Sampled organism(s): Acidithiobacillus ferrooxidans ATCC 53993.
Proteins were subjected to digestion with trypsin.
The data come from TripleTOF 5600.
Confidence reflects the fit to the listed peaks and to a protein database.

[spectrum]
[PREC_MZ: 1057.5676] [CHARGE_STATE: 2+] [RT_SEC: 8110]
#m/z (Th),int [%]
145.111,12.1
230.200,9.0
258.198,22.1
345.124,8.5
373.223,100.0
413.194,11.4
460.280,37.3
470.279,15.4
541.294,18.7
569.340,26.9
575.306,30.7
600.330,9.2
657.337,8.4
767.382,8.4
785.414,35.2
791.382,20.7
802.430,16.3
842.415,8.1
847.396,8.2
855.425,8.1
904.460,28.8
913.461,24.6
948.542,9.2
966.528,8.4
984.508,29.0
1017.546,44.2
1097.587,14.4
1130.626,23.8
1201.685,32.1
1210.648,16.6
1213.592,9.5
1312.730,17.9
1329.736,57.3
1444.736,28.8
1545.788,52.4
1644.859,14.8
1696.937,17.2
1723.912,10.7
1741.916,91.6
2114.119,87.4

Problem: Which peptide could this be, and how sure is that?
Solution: [+144.1021]-LDPVTDQAILLTDDATLR [99%]

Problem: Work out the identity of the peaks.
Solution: 230.200 a1 | 258.198 b1 | 373.223 b2 | 460.280 y4 | 470.279 b3 | 569.340 b4 | 575.306 y5 | 785.414 b6 | 791.382 y7 | 904.460 y8 | 913.461 b7 | 984.508 b8 | 1017.546 y9 | 1097.587 b9 | 1130.626 y10 | 1201.685 y11 | 1210.648 b10 | 1312.730 y12-17 | 1329.736 y12 | 1444.736 y13 | 1545.788 y14 | 1644.859 y15 | 1723.912 y16-18 | 1741.916 y16 | 2114.119 parent

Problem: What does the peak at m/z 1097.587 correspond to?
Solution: The annotation at m/z 1097.587 is b9, which stands for the first 9 residues (LDPVTDQAI), charge 1+.